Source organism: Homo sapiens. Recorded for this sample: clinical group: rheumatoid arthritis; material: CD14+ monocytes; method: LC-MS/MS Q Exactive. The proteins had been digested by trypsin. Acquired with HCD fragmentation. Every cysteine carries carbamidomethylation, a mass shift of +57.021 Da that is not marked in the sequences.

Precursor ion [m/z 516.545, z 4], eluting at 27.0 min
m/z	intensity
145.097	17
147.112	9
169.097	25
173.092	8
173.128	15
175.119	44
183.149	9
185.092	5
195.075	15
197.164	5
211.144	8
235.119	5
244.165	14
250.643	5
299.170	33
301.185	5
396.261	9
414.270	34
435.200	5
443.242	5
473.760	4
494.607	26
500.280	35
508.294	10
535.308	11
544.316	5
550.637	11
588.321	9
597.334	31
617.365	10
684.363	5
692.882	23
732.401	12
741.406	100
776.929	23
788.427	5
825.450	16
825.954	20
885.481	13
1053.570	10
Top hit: TAKLPAPSIDRSTKPPLDR
Chance of being right: 99%
Elemental formula: C90H155N27O28; Monoisotopic mass: 2062.1535 Da; Backbone bonds with an ion: 10 of 18; From protein: Lymphocyte cytosolic protein 2 (LCP2, Q13094); Location: 227-245; Measured neutral mass: 2062.151 Da; Order not shown by the fragments: T1-A2, S8-D10, R11-K14, P16-D18
Interpreted peaks: y13^2 at 741.406, y1 at 175.119, y4 at 500.280, b4 at 414.270, y5^2 at 299.170, y5 at 597.334, y13^3 at 494.607, int PA at 169.097, y12^2 at 692.882, y14^2 at 776.929, y15^2 iso1 at 825.954, a2 at 145.097, y15^2 at 825.450, y13-H2O^2 at 732.401, y9^2 at 535.308, y15^3 at 550.637, int LP-CO at 183.149, b4-H2O at 396.261, int LP at 211.144, b2 at 173.092, y12-NH3^2 at 684.363, b3 at 301.185, y4^2 at 250.643, int PS at 185.092